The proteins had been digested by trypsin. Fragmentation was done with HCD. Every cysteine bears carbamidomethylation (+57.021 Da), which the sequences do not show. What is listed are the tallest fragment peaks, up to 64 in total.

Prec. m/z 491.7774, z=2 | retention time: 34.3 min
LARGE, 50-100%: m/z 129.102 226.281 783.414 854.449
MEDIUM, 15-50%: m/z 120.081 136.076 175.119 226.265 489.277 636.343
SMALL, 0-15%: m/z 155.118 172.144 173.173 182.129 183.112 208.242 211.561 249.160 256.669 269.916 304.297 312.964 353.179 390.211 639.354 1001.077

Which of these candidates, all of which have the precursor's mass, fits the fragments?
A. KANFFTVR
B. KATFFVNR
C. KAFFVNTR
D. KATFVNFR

C; KAFFVNTR. Looking at matched b and y ions, we get 3 for A, 3 for B, 6 for C and 3 for D.

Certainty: 99%
Peak identities: 120.081: F immonium, 172.144: a2, 175.119: y1, 182.129: b2-H2O, 183.112: b2-NH3, 390.211: y3, 489.277: y4, 636.343: y5, 783.414: y6, 854.449: y7